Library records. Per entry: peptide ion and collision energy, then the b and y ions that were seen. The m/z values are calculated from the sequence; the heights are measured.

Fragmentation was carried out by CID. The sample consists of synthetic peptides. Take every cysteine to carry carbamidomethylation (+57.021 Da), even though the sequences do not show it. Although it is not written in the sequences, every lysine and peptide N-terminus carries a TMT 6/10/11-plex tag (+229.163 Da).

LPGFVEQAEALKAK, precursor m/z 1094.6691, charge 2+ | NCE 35
{343.254, 6} (b1)
{376.276, 10} (y1)
{447.313, 6} (y2)
{497.328, 1} (b3)
{644.397, 6} (b4)
{723.440, 1} (y9++)
{743.465, 5} (b5)
{772.974, 3} (y10++)
{804.571, 14} (y3)
{846.508, 5} (y11++)
{871.516, 7} (b12++)
{872.508, 10} (b6)
{875.019, 3} (y12++)
{907.035, 4} (b13++)
{917.655, 9} (y4)
{923.546, 100} (y13++)
{988.692, 19} (y5)
{1000.567, 7} (b7)
{1071.604, 11} (b8)
{1117.734, 8} (y6)
{1188.772, 7} (y7)
{1200.646, 7} (b9)
{1271.683, 4} (b10)
{1316.830, 7} (y8)
{1384.767, 4} (b11)
{1445.873, 9} (y9)
{1544.941, 6} (y10)
{1692.010, 3} (y11)
{1742.025, 2} (b12)
{1749.031, 1} (y12)
{1813.062, 3} (b13)
{1846.084, 25} (y13)

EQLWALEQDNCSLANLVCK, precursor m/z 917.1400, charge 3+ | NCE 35
{359.213, 2} (b1)
{376.276, 17} (y1)
{431.755, 2} (y5++)
{487.271, 7} (b2)
{536.306, 100} (y2)
{600.355, 20} (b3)
{635.375, 76} (y3)
{647.346, 4} (y9++)
{704.368, 4} (y10++)
{748.459, 24} (y4)
{761.881, 4} (y11++)
{786.435, 35} (b4)
{825.911, 7} (y12++)
{857.472, 35} (b5)
{862.502, 63} (y5)
{890.432, 11} (y13++)
{933.539, 43} (y6)
{946.974, 4} (y14++)
{970.556, 48} (b6)
{1046.623, 9} (y7)
{1075.532, 2} (y16++)
{1099.599, 50} (b7)
{1133.655, 11} (y8)
{1227.657, 13} (b8)
{1293.686, 4} (y9)
{1342.684, 7} (b9)
{1456.727, 7} (b10)
{1616.758, 4} (b11)

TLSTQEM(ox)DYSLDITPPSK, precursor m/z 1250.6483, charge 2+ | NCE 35
{376.276, 3} (y1)
{444.302, 1} (b2)
{463.308, 3} (y2)
{531.334, 1} (b3)
{560.361, 8} (y3)
{632.382, 1} (b4)
{657.413, 100} (y4)
{758.461, 21} (y5)
{760.440, 6} (b5)
{871.545, 15} (y6)
{889.483, 6} (b6)
{986.572, 8} (y7)
{1036.518, 3} (b7)
{1099.656, 4} (y8)
{1151.545, 15} (b8)
{1186.688, 10} (y9)
{1314.609, 4} (b9)
{1349.751, 14} (y10)
{1401.641, 3} (b10)
{1464.778, 1} (y11)
{1514.725, 4} (b11)
{1611.814, 3} (y12)
{1629.752, 18} (b12)
{1740.856, 1} (y13)
{1742.836, 14} (b13)
{1843.883, 35} (b14)

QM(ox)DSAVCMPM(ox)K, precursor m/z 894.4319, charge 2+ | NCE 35
{358.229, 10} (b1)
{376.276, 17} (y1)
{505.264, 3} (b2)
{523.311, 3} (y2)
{620.364, 98} (y3)
{707.323, 5} (b4)
{715.821, 3} (y10++)
{751.404, 15} (y4)
{778.360, 12} (b5)
{877.429, 29} (b6)
{911.435, 21} (y5)
{1010.503, 12} (y6)
{1037.459, 13} (b7)
{1081.541, 5} (y7)
{1168.500, 100} (b8)
{1265.553, 3} (b9)
{1283.599, 5} (y9)
{1412.588, 4} (b10)
{1430.635, 5} (y10)

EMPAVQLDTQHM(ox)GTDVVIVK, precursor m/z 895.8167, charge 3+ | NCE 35
{359.213, 80} (b1)
{376.276, 50} (y1)
{475.344, 60} (y2)
{490.253, 30} (b2)
{588.428, 80} (y3)
{658.343, 30} (b4)
{672.381, 40} (y10++)
{687.497, 80} (y4)
{740.377, 100} (b11++)
{757.412, 40} (b5)
{786.565, 90} (y5)
{813.895, 50} (b12++)
{842.405, 40} (b13++)
{844.448, 30} (y13++)
{885.470, 30} (b6)
{901.592, 20} (y6)
{950.443, 90} (b15++)
{998.554, 20} (b7)
{999.977, 40} (b16++)
{1002.640, 20} (y7)
{1049.511, 70} (b17++)
{1059.661, 100} (y8)
{1098.598, 30} (y18++)
{1106.053, 60} (b18++)
{1113.581, 60} (b8)
{1155.587, 30} (b19++)
{1206.697, 50} (y9)
{1214.629, 10} (b9)
{1342.687, 40} (b10)
{1343.755, 40} (y10)

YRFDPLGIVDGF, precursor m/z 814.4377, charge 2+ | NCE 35
{338.135, 2} (y3)
{550.287, 22} (y5)
{596.340, 84} (b8++)
{607.309, 6} (y6)
{696.403, 12} (b3)
{703.388, 100} (b10++)
{731.898, 44} (b11++)
{811.430, 22} (b4)
{817.445, 66} (y8)
{1021.567, 14} (b6)
{1078.588, 22} (b7)
{1079.541, 8} (y10)
{1191.672, 30} (b8)
{1235.642, 2} (y11)
{1290.741, 8} (b9)
{1405.768, 2} (b10)

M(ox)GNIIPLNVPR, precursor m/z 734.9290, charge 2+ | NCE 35
{661.354, 33} (b4)
{695.420, 100} (y6)
{774.438, 67} (b5)
{1092.652, 33} (y10)

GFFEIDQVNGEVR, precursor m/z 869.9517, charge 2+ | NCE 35
{274.187, 10} (y2)
{287.192, 4} (b1)
{434.260, 13} (b2)
{460.251, 3} (y4)
{574.294, 6} (y5)
{581.328, 11} (b3)
{673.363, 5} (y6)
{710.371, 40} (b4)
{801.421, 93} (y7)
{823.455, 19} (b5)
{916.448, 16} (y8)
{938.482, 100} (b6)
{1029.532, 20} (y9)
{1066.541, 16} (b7)
{1158.575, 10} (y10)
{1165.609, 13} (b8)
{1279.652, 5} (b9)
{1305.643, 11} (y11)
{1336.673, 2} (b10)
{1452.712, 4} (y12)
{1465.716, 17} (b11)
{1564.785, 7} (b12)

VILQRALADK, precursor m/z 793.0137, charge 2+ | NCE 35
{329.239, 6} (b1)
{376.276, 66} (y1)
{442.323, 6} (b2)
{491.303, 5} (y2)
{555.407, 4} (b3)
{562.340, 4} (y3)
{572.356, 2} (y8++)
{605.379, 56} (b9++)
{628.898, 1} (y9++)
{675.424, 4} (y4)
{683.465, 4} (b4)
{746.461, 9} (y5)
{839.566, 6} (b5)
{902.562, 2} (y6)
{910.604, 2} (b6)
{1023.688, 4} (b7)
{1030.621, 3} (y7)
{1094.725, 5} (b8)
{1143.705, 4} (y8)
{1209.752, 100} (b9)
{1256.789, 5} (y9)

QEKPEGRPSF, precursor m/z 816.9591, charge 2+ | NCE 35
{253.118, 1} (y2)
{350.171, 7} (y3)
{358.229, 13} (b1)
{487.271, 31} (b2)
{506.272, 6} (y4)
{535.816, 15} (b5++)
{563.294, 97} (y5)
{564.327, 27} (b6++)
{573.827, 41} (y8++)
{638.348, 6} (y9++)
{642.377, 100} (b7++)
{690.904, 4} (b8++)
{692.336, 3} (y6)
{734.420, 24} (b9++)
{789.389, 45} (y7)
{844.529, 34} (b3)
{941.582, 2} (b4)
{1070.625, 84} (b5)
{1127.646, 5} (b6)
{1146.647, 36} (y8)
{1275.689, 15} (y9)
{1283.747, 2} (b7)

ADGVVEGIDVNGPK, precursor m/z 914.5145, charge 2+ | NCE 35
{301.207, 2} (b1)
{376.276, 20} (y1)
{416.234, 28} (b2)
{473.256, 18} (b3)
{530.350, 100} (y3)
{572.324, 16} (b4)
{628.856, 1} (y10++)
{644.393, 8} (y4)
{671.393, 13} (b5)
{743.461, 18} (y5)
{764.414, 1} (y13++)
{800.435, 26} (b6)
{857.457, 9} (b7)
{858.488, 10} (y6)
{970.541, 12} (b8)
{971.572, 3} (y7)
{1028.594, 12} (y8)
{1085.568, 45} (b9)
{1157.636, 6} (y9)
{1184.636, 16} (b10)
{1256.705, 8} (y10)
{1298.679, 19} (b11)
{1355.773, 6} (y11)
{1412.795, 12} (y12)
{1452.753, 4} (b13)
{1527.822, 2} (y13)

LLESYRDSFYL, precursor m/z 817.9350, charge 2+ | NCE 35
{295.165, 4} (y2)
{343.254, 30} (b1)
{400.701, 2} (y6++)
{442.234, 2} (y3)
{456.338, 22} (b2)
{482.232, 2} (y7++)
{496.292, 10} (b6++)
{529.266, 4} (y4)
{553.806, 70} (b7++)
{585.381, 42} (b3)
{590.269, 4} (y9++)
{597.322, 16} (b8++)
{644.293, 16} (y5)
{646.812, 2} (y10++)
{670.856, 46} (b9++)
{672.413, 22} (b4)
{752.388, 100} (b10++)
{800.394, 40} (y6)
{835.476, 16} (b5)
{963.457, 6} (y7)
{991.577, 2} (b6)
{1050.489, 46} (y8)
{1106.604, 4} (b7)
{1179.532, 30} (y9)
{1193.636, 4} (b8)
{1292.616, 46} (y10)
{1340.705, 8} (b9)